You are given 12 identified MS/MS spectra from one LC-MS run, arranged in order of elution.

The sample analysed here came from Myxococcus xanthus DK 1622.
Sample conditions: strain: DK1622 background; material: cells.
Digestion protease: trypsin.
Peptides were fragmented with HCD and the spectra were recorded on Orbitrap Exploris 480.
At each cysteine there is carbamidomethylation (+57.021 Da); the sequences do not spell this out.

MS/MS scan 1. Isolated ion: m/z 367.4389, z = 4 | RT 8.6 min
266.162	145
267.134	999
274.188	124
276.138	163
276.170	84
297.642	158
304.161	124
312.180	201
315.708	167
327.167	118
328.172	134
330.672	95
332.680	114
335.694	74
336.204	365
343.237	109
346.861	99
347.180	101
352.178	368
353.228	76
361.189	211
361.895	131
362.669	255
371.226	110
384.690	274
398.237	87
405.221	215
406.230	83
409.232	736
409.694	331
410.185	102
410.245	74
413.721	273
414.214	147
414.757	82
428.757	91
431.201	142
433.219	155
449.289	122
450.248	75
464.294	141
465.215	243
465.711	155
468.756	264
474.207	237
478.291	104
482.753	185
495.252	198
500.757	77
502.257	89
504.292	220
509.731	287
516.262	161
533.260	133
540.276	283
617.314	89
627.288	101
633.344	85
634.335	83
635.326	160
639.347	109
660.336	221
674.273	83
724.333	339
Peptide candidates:
#1 VHVIAEDERNER (99%)
Formula: C60H99N21O22; Calculated mass: 1465.7274 Da; Precursor error: -0.6 ppm; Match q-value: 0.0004
Annotated peaks:
266.162	145	unknown
267.134	999	unknown
274.188	124	unknown
276.138	163	unknown
276.170	84	unknown
297.642	158	unknown
304.161	124	y2
312.180	201	unknown
315.708	167	unknown
327.167	118	unknown
328.172	134	unknown
330.672	95	unknown
332.680	114	unknown
335.694	74	unknown
336.204	365	b3
343.237	109	unknown
346.861	99	unknown
347.180	101	unknown
352.178	368	y5++
353.228	76	unknown
361.189	211	unknown
361.895	131	unknown
362.669	255	unknown
371.226	110	unknown
384.690	274	unknown
398.237	87	unknown
405.221	215	unknown
406.230	83	unknown
409.232	736	unknown
409.694	331	y6++
410.185	102	unknown
410.245	74	unknown
413.721	273	unknown
414.214	147	unknown
414.757	82	unknown
428.757	91	unknown
431.201	142	unknown
433.219	155	unknown
449.289	122	b4
450.248	75	unknown
464.294	141	unknown
465.215	243	y7-H2O++
465.711	155	unknown
468.756	264	unknown
474.207	237	y7++
478.291	104	unknown
482.753	185	unknown
495.252	198	unknown
500.757	77	unknown
502.257	89	unknown
504.292	220	unknown
509.731	287	y8++
516.262	161	b9-H2O++
533.260	133	unknown
540.276	283	unknown
617.314	89	unknown
627.288	101	unknown
633.344	85	unknown
634.335	83	unknown
635.326	160	unknown
639.347	109	unknown
660.336	221	unknown
674.273	83	unknown
724.333	339	unknown

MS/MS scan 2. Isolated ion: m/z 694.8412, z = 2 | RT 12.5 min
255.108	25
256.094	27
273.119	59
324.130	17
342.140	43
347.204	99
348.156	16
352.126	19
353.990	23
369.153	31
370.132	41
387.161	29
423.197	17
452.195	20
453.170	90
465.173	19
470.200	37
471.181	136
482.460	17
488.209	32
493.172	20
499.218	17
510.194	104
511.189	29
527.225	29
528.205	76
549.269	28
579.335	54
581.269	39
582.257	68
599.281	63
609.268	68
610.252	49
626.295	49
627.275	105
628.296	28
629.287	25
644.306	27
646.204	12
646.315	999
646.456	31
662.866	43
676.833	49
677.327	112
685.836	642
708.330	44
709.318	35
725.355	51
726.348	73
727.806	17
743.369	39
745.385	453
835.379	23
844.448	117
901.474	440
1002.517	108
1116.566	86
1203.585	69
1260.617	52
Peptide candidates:
#1 QGSNTGVVPSDATR (99%)
Formula: C55H93N19O23; Calculated mass: 1387.6692 Da; Precursor error: -1.0 ppm; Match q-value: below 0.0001
Annotated peaks:
255.108	25	b3-H2O
256.094	27	b3-NH3
273.119	59	b3
324.130	17	unknown
342.140	43	unknown
347.204	99	y3
348.156	16	unknown
352.126	19	unknown
353.990	23	unknown
369.153	31	b4-H2O
370.132	41	b4-NH3
387.161	29	b4
423.197	17	unknown
452.195	20	unknown
453.170	90	unknown
465.173	19	unknown
470.200	37	b5-H2O
471.181	136	b5-NH3
482.460	17	unknown
488.209	32	b5
493.172	20	unknown
499.218	17	unknown
510.194	104	unknown
511.189	29	unknown
527.225	29	b6-H2O
528.205	76	b6-NH3
549.269	28	unknown
579.335	54	unknown
581.269	39	unknown
582.257	68	unknown
599.281	63	unknown
609.268	68	unknown
610.252	49	unknown
626.295	49	b7-H2O
627.275	105	b7-NH3
628.296	28	unknown
629.287	25	y6-NH3
644.306	27	b7
646.204	12	unknown
646.315	999	y6
646.456	31	unknown
662.866	43	unknown
676.833	49	unknown
677.327	112	unknown
685.836	642	p-H2O++
708.330	44	unknown
709.318	35	unknown
725.355	51	b8-H2O
726.348	73	b8-NH3
727.806	17	unknown
743.369	39	b8
745.385	453	y7
835.379	23	unknown
844.448	117	y8
901.474	440	y9
1002.517	108	y10
1116.566	86	y11
1203.585	69	y12
1260.617	52	y13

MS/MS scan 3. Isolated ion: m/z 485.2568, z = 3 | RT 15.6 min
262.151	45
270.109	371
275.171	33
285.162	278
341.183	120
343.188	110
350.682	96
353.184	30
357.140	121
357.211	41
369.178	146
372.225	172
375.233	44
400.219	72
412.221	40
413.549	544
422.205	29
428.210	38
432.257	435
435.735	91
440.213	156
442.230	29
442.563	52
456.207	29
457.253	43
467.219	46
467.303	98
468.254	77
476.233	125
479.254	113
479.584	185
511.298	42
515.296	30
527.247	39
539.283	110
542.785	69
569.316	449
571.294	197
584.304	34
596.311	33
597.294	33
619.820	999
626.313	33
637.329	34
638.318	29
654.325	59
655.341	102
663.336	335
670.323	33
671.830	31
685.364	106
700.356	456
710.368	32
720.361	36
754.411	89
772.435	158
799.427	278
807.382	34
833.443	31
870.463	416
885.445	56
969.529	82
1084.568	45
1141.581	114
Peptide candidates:
#1 KSPGDVAVMHGLSR (99%)
Formula: C61H104N20O19S; Calculated mass: 1452.7507 Da; Precursor error: -1.5 ppm; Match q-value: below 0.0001
Annotated peaks:
262.151	45	y2
270.109	371	PGD internal
275.171	33	unknown
285.162	278	y5++
341.183	120	unknown
343.188	110	unknown
350.682	96	y6++
353.184	30	b4-NH3
357.140	121	SPGD internal
357.211	41	unknown
369.178	146	PGDV internal
372.225	172	unknown
375.233	44	y3
400.219	72	y7++
412.221	40	unknown
413.549	544	y12+++
422.205	29	unknown
428.210	38	unknown
432.257	435	y4
435.735	91	y8++
440.213	156	PGDVA internal
442.230	29	unknown
442.563	52	y13+++
456.207	29	unknown
457.253	43	unknown
467.219	46	unknown
467.303	98	unknown
468.254	77	unknown
476.233	125	unknown
479.254	113	p-H2O+++
479.584	185	p-NH3+++
511.298	42	unknown
515.296	30	unknown
527.247	39	unknown
539.283	110	PGDVAV internal
542.785	69	y10++
569.316	449	y5
571.294	197	y11++
584.304	34	b6
596.311	33	unknown
597.294	33	unknown
619.820	999	y12++
626.313	33	unknown
637.329	34	b7-H2O
638.318	29	b7-NH3
654.325	59	y13-H2O++
655.341	102	b7
663.336	335	y13++
670.323	33	unknown
671.830	31	unknown
685.364	106	unknown
700.356	456	y6
710.368	32	unknown
720.361	36	unknown
754.411	89	b8
772.435	158	unknown
799.427	278	y7
807.382	34	unknown
833.443	31	unknown
870.463	416	y8
885.445	56	b9
969.529	82	y9
1084.568	45	y10
1141.581	114	y11

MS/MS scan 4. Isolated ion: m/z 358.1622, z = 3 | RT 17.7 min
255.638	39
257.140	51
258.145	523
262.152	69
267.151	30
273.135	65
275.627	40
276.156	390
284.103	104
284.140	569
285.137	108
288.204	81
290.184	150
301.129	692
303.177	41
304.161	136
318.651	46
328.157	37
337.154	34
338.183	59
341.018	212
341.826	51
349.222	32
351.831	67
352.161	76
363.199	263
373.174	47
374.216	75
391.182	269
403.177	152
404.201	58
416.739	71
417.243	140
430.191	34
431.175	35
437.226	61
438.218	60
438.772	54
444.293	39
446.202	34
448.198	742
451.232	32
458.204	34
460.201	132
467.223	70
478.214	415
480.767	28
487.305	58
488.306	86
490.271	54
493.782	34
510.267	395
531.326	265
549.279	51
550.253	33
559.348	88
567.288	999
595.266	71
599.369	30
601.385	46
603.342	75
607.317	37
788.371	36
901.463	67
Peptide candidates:
#1 YHFFSDEK (99%)
Formula: C51H65N11O15; Calculated mass: 1071.4662 Da; Precursor error: -1.3 ppm; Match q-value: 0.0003
Annotated peaks:
255.638	39	unknown
257.140	51	unknown
258.145	523	y2-H2O
262.152	69	unknown
267.151	30	unknown
273.135	65	a2
275.627	40	unknown
276.156	390	y2
284.103	104	unknown
284.140	569	unknown
285.137	108	unknown
288.204	81	unknown
290.184	150	unknown
301.129	692	b2
303.177	41	unknown
304.161	136	unknown
318.651	46	unknown
328.157	37	unknown
337.154	34	unknown
338.183	59	unknown
341.018	212	unknown
341.826	51	unknown
349.222	32	unknown
351.831	67	unknown
352.161	76	p-H2O+++
363.199	263	unknown
373.174	47	y3-H2O
374.216	75	unknown
391.182	269	y3
403.177	152	unknown
404.201	58	unknown
416.739	71	unknown
417.243	140	unknown
430.191	34	b3-H2O
431.175	35	unknown
437.226	61	unknown
438.218	60	unknown
438.772	54	unknown
444.293	39	unknown
446.202	34	y7-H2O++
448.198	742	b3
451.232	32	unknown
458.204	34	unknown
460.201	132	y4-H2O
467.223	70	unknown
478.214	415	y4
480.767	28	unknown
487.305	58	unknown
488.306	86	unknown
490.271	54	unknown
493.782	34	unknown
510.267	395	unknown
531.326	265	unknown
549.279	51	unknown
550.253	33	unknown
559.348	88	unknown
567.288	999	unknown
595.266	71	b4
599.369	30	unknown
601.385	46	unknown
603.342	75	unknown
607.317	37	unknown
788.371	36	unknown
901.463	67	unknown

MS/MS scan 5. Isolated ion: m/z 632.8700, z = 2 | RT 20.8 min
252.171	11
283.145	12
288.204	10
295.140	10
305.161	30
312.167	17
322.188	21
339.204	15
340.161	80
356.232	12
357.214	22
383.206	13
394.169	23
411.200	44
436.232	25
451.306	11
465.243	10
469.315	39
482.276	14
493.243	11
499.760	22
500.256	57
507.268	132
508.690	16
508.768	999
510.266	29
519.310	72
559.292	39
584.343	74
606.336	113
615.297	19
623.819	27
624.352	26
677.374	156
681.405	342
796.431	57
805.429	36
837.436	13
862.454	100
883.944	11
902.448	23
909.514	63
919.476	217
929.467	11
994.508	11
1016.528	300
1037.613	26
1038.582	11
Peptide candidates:
#1 NLKLDPPLAQR (99%)
Formula: C56H97N17O16; Calculated mass: 1263.7299 Da; Precursor error: -3.5 ppm; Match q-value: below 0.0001
Annotated peaks:
252.171	11	unknown
283.145	12	unknown
288.204	10	unknown
295.140	10	unknown
305.161	30	unknown
312.167	17	unknown
322.188	21	unknown
339.204	15	b3-NH3
340.161	80	unknown
356.232	12	b3
357.214	22	KLD internal
383.206	13	unknown
394.169	23	unknown
411.200	44	unknown
436.232	25	unknown
451.306	11	b4-H2O
465.243	10	unknown
469.315	39	b4
482.276	14	unknown
493.243	11	unknown
499.760	22	unknown
500.256	57	unknown
507.268	132	unknown
508.690	16	unknown
508.768	999	unknown
510.266	29	unknown
519.310	72	y9++
559.292	39	unknown
584.343	74	b5
606.336	113	unknown
615.297	19	unknown
623.819	27	unknown
624.352	26	p-NH3++
677.374	156	unknown
681.405	342	b6
796.431	57	y7
805.429	36	unknown
837.436	13	unknown
862.454	100	unknown
883.944	11	unknown
902.448	23	unknown
909.514	63	y8
919.476	217	unknown
929.467	11	unknown
994.508	11	unknown
1016.528	300	unknown
1037.613	26	y9
1038.582	11	unknown

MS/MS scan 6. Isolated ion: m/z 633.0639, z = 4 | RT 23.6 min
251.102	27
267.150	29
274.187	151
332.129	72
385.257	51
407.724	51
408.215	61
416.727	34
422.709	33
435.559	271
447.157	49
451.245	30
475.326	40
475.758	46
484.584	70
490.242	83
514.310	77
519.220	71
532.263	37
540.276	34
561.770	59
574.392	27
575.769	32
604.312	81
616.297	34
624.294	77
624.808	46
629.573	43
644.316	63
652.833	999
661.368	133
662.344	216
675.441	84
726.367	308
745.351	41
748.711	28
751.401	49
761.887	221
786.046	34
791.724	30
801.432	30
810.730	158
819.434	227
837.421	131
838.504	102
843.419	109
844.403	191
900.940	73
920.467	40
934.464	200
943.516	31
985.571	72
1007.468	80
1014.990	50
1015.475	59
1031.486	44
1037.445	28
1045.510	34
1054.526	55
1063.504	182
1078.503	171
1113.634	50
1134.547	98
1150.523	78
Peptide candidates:
#1 VGESKDIDYAFPQEYRVEEVR (99%)
Formula: C112H169N29O38; Calculated mass: 2528.2183 Da; Precursor error: +3.2 ppm; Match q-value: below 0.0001
Annotated peaks:
251.102	27	unknown
267.150	29	unknown
274.187	151	y2
332.129	72	unknown
385.257	51	unknown
407.724	51	unknown
408.215	61	unknown
416.727	34	unknown
422.709	33	b8++
435.559	271	y10+++
447.157	49	unknown
451.245	30	unknown
475.326	40	unknown
475.758	46	y7++
484.584	70	y11+++
490.242	83	unknown
514.310	77	unknown
519.220	71	unknown
532.263	37	y4
540.276	34	y8++
561.770	59	unknown
574.392	27	unknown
575.769	32	unknown
604.312	81	y9++
616.297	34	b6
624.294	77	unknown
624.808	46	unknown
629.573	43	unknown
644.316	63	y10-NH3++
652.833	999	y10++
661.368	133	unknown
662.344	216	unknown
675.441	84	unknown
726.367	308	y11++
745.351	41	unknown
748.711	28	y18+++
751.401	49	unknown
761.887	221	y12++
786.046	34	unknown
791.724	30	y19+++
801.432	30	unknown
810.730	158	y20+++
819.434	227	unknown
837.421	131	unknown
838.504	102	unknown
843.419	109	y13++
844.403	191	b8
900.940	73	y14++
920.467	40	unknown
934.464	200	unknown
943.516	31	unknown
985.571	72	unknown
1007.468	80	b9
1014.990	50	y16++
1015.475	59	unknown
1031.486	44	unknown
1037.445	28	unknown
1045.510	34	unknown
1054.526	55	unknown
1063.504	182	unknown
1078.503	171	b10
1113.634	50	unknown
1134.547	98	unknown
1150.523	78	unknown

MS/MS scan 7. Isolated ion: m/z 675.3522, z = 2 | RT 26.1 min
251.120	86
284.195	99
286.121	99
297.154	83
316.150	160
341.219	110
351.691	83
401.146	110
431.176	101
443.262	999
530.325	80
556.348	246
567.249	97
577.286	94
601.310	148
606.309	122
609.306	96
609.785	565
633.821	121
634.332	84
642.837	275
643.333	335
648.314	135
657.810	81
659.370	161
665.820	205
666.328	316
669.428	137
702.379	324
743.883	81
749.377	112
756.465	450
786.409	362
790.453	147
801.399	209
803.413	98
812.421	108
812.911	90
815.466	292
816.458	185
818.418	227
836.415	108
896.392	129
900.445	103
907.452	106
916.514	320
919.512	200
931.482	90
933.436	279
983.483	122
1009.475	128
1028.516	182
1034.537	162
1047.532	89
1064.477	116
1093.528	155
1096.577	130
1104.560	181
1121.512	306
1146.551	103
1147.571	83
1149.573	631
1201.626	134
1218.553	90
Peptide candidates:
#1 SIDDYSLLPQAK (99%)
Formula: C60H96N14O21; Calculated mass: 1348.6874 Da; Precursor error: +1.8 ppm; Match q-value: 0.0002
Annotated peaks:
251.120	86	unknown
284.195	99	unknown
286.121	99	unknown
297.154	83	PQA internal
316.150	160	b3
341.219	110	unknown
351.691	83	unknown
401.146	110	unknown
431.176	101	b4
443.262	999	y4
530.325	80	unknown
556.348	246	y5
567.249	97	unknown
577.286	94	unknown
601.310	148	unknown
606.309	122	unknown
609.306	96	unknown
609.785	565	unknown
633.821	121	unknown
634.332	84	unknown
642.837	275	unknown
643.333	335	unknown
648.314	135	unknown
657.810	81	unknown
659.370	161	unknown
665.820	205	unknown
666.328	316	unknown
669.428	137	y6
702.379	324	unknown
743.883	81	unknown
749.377	112	unknown
756.465	450	y7
786.409	362	unknown
790.453	147	unknown
801.399	209	unknown
803.413	98	unknown
812.421	108	unknown
812.911	90	unknown
815.466	292	unknown
816.458	185	unknown
818.418	227	unknown
836.415	108	unknown
896.392	129	unknown
900.445	103	unknown
907.452	106	b8
916.514	320	unknown
919.512	200	y8
931.482	90	unknown
933.436	279	unknown
983.483	122	unknown
1009.475	128	unknown
1028.516	182	unknown
1034.537	162	y9
1047.532	89	unknown
1064.477	116	unknown
1093.528	155	unknown
1096.577	130	unknown
1104.560	181	unknown
1121.512	306	unknown
1146.551	103	unknown
1147.571	83	unknown
1149.573	631	y10
1201.626	134	unknown
1218.553	90	unknown

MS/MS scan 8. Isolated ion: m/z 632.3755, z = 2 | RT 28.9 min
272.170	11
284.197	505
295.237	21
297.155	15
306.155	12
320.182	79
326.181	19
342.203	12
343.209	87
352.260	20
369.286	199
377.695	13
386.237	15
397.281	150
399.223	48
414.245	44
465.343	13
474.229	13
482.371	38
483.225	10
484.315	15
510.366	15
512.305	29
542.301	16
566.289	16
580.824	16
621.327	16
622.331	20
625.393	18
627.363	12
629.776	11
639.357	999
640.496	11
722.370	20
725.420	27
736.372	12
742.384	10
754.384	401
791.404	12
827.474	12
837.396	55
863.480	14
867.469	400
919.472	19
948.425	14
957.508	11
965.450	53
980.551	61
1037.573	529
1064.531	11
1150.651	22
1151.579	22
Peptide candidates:
#1 LLGLIDPQAPAR (99%)
Formula: C57H98N16O16; Calculated mass: 1262.7347 Da; Precursor error: +1.4 ppm; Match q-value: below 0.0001
Annotated peaks:
272.170	11	unknown
284.197	505	b3
295.237	21	unknown
297.155	15	PQA internal
306.155	12	unknown
320.182	79	y6++
326.181	19	y3-NH3
342.203	12	LID internal
343.209	87	y3
352.260	20	unknown
369.286	199	a4
377.695	13	y7++
386.237	15	unknown
397.281	150	b4
399.223	48	GLID internal
414.245	44	y4
465.343	13	unknown
474.229	13	unknown
482.371	38	a5
483.225	10	unknown
484.315	15	unknown
510.366	15	b5
512.305	29	unknown
542.301	16	y5
566.289	16	unknown
580.824	16	unknown
621.327	16	unknown
622.331	20	y6-NH3
625.393	18	b6
627.363	12	unknown
629.776	11	unknown
639.357	999	y6
640.496	11	unknown
722.370	20	unknown
725.420	27	unknown
736.372	12	y7-H2O
742.384	10	unknown
754.384	401	y7
791.404	12	unknown
827.474	12	unknown
837.396	55	unknown
863.480	14	unknown
867.469	400	y8
919.472	19	unknown
948.425	14	unknown
957.508	11	unknown
965.450	53	unknown
980.551	61	y9
1037.573	529	y10
1064.531	11	unknown
1150.651	22	y11
1151.579	22	unknown

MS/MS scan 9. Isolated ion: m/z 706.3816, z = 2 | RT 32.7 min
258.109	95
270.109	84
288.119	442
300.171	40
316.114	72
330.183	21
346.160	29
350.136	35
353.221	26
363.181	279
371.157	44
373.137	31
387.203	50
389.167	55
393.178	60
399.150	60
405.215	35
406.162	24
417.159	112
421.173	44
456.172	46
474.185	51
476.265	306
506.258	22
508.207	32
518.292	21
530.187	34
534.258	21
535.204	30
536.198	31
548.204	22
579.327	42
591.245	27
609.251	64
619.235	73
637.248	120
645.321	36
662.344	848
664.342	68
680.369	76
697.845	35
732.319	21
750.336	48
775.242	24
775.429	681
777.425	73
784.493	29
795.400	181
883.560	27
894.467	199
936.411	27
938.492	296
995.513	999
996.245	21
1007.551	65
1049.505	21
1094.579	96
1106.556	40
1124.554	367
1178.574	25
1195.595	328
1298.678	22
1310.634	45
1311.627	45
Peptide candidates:
#1 LGFSLVDTGAIYR (90%)
Formula: C65H102N16O19; Calculated mass: 1410.7507 Da; Precursor error: -1.5 ppm; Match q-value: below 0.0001
Annotated peaks:
258.109	95	unknown
270.109	84	unknown
288.119	442	unknown
300.171	40	b3-H2O
316.114	72	unknown
330.183	21	unknown
346.160	29	unknown
350.136	35	unknown
353.221	26	unknown
363.181	279	unknown
371.157	44	unknown
373.137	31	unknown
387.203	50	b4-H2O
389.167	55	unknown
393.178	60	unknown
399.150	60	unknown
405.215	35	b4
406.162	24	unknown
417.159	112	unknown
421.173	44	unknown
456.172	46	unknown
474.185	51	unknown
476.265	306	unknown
506.258	22	unknown
508.207	32	unknown
518.292	21	b5
530.187	34	unknown
534.258	21	unknown
535.204	30	unknown
536.198	31	unknown
548.204	22	unknown
579.327	42	y5
591.245	27	unknown
609.251	64	unknown
619.235	73	unknown
637.248	120	unknown
645.321	36	unknown
662.344	848	unknown
664.342	68	unknown
680.369	76	y6
697.845	35	unknown
732.319	21	unknown
750.336	48	unknown
775.242	24	unknown
775.429	681	unknown
777.425	73	unknown
784.493	29	unknown
795.400	181	y7
883.560	27	unknown
894.467	199	y8
936.411	27	unknown
938.492	296	unknown
995.513	999	unknown
996.245	21	unknown
1007.551	65	y9
1049.505	21	unknown
1094.579	96	y10
1106.556	40	unknown
1124.554	367	unknown
1178.574	25	unknown
1195.595	328	unknown
1298.678	22	y12
1310.634	45	unknown
1311.627	45	unknown
Likely interfering peptide: TDAEGYIWLMGR, 2+, precursor 706.34. Ions: b3 288.119, y3 363.181, b4 417.159, b5 474.185, y4 476.265, b6 637.248, y5 662.344, y6 775.429, b8 936.411, y7 938.492, y8 995.513, y9 1124.554, y10 1195.595

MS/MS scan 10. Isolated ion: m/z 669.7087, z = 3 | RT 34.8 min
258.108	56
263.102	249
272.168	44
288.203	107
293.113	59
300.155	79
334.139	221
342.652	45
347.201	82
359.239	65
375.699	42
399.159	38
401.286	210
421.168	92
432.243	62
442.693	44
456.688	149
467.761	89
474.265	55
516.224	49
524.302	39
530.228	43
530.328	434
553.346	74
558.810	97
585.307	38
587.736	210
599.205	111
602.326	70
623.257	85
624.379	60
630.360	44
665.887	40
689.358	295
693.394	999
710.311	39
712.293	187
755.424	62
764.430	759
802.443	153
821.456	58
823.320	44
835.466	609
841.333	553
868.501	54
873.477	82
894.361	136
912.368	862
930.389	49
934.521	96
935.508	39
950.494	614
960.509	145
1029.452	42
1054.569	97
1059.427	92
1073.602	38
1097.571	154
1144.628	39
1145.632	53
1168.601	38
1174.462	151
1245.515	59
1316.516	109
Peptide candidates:
#1 TPAPVHFLALSALSQDALR (99%)
Formula: C91H147N25O26; Calculated mass: 2006.0949 Da; Precursor error: +4.7 ppm; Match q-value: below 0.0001
Annotated peaks:
258.108	56	unknown
263.102	249	unknown
272.168	44	unknown
288.203	107	y2
293.113	59	unknown
300.155	79	unknown
334.139	221	unknown
342.652	45	unknown
347.201	82	unknown
359.239	65	y3
375.699	42	b7++
399.159	38	unknown
401.286	210	unknown
421.168	92	unknown
432.243	62	b8++
442.693	44	unknown
456.688	149	unknown
467.761	89	b9++
474.265	55	y4
516.224	49	unknown
524.302	39	b10++
530.228	43	unknown
530.328	434	unknown
553.346	74	unknown
558.810	97	b11-H2O++
585.307	38	b6-H2O
587.736	210	unknown
599.205	111	unknown
602.326	70	y5
623.257	85	unknown
624.379	60	unknown
630.360	44	unknown
665.887	40	unknown
689.358	295	y6
693.394	999	unknown
710.311	39	unknown
712.293	187	unknown
755.424	62	unknown
764.430	759	unknown
802.443	153	y7
821.456	58	unknown
823.320	44	unknown
835.466	609	unknown
841.333	553	unknown
868.501	54	unknown
873.477	82	y8
894.361	136	unknown
912.368	862	unknown
930.389	49	unknown
934.521	96	b9
935.508	39	unknown
950.494	614	unknown
960.509	145	y9
1029.452	42	unknown
1054.569	97	unknown
1059.427	92	unknown
1073.602	38	y10
1097.571	154	unknown
1144.628	39	y11
1145.632	53	y11 isotope
1168.601	38	unknown
1174.462	151	unknown
1245.515	59	unknown
1316.516	109	unknown
Likely interfering peptide: GLIGEIMAPAIPR, 2+, precursor 669.39. Ions: y5 553.346, y6 624.379, y7 755.424, y8 868.501, y10 1054.569

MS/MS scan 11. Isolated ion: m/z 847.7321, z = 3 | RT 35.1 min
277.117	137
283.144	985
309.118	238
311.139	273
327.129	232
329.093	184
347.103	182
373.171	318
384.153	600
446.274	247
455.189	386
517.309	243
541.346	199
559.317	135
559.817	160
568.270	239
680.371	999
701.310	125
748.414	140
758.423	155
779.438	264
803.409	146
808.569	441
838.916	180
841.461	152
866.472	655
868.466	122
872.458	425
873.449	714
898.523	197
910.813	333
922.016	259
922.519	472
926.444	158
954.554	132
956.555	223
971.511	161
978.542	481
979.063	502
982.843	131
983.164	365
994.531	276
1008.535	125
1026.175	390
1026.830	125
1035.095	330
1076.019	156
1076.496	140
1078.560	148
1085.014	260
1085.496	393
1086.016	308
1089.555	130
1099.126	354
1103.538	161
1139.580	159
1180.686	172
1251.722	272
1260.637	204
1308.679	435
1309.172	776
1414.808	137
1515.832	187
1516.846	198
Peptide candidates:
#1 AAETPPDLMSEEEFQSVYASALR (90%)
Formula: C110H169N27O40S; Calculated mass: 2540.1741 Da; Precursor error: +0.2 ppm; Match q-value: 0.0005
Annotated peaks:
277.117	137	unknown
283.144	985	unknown
309.118	238	unknown
311.139	273	unknown
327.129	232	unknown
329.093	184	unknown
347.103	182	unknown
373.171	318	b4
384.153	600	unknown
446.274	247	y4
455.189	386	unknown
517.309	243	y5
541.346	199	unknown
559.317	135	unknown
559.817	160	unknown
568.270	239	unknown
680.371	999	y6
701.310	125	unknown
748.414	140	unknown
758.423	155	unknown
779.438	264	y7
803.409	146	unknown
808.569	441	unknown
838.916	180	unknown
841.461	152	unknown
866.472	655	y8
868.466	122	unknown
872.458	425	unknown
873.449	714	unknown
898.523	197	unknown
910.813	333	unknown
922.016	259	unknown
922.519	472	unknown
926.444	158	unknown
954.554	132	unknown
956.555	223	unknown
971.511	161	unknown
978.542	481	unknown
979.063	502	unknown
982.843	131	unknown
983.164	365	unknown
994.531	276	y9
1008.535	125	unknown
1026.175	390	unknown
1026.830	125	unknown
1035.095	330	unknown
1076.019	156	unknown
1076.496	140	y19-NH3++
1078.560	148	unknown
1085.014	260	y19++
1085.496	393	unknown
1086.016	308	unknown
1089.555	130	unknown
1099.126	354	unknown
1103.538	161	unknown
1139.580	159	unknown
1180.686	172	unknown
1251.722	272	unknown
1260.637	204	unknown
1308.679	435	unknown
1309.172	776	unknown
1414.808	137	unknown
1515.832	187	unknown
1516.846	198	unknown

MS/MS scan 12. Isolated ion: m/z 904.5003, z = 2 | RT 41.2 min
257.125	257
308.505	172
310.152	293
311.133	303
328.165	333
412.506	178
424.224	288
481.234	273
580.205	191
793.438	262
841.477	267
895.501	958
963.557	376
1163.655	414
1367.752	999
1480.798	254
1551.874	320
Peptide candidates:
#1 QQAIGFSLGLGSFELLK (90%)
Formula: C84H134N20O24; Calculated mass: 1806.9880 Da; Precursor error: -1.1 ppm; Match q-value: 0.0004
Annotated peaks:
257.125	257	b2
308.505	172	unknown
310.152	293	b3-H2O
311.133	303	b3-NH3
328.165	333	b3
412.506	178	unknown
424.224	288	b4-NH3
481.234	273	b5-NH3
580.205	191	unknown
793.438	262	y7
841.477	267	unknown
895.501	958	p-H2O++
963.557	376	y9
1163.655	414	y11
1367.752	999	y13
1480.798	254	unknown
1551.874	320	y15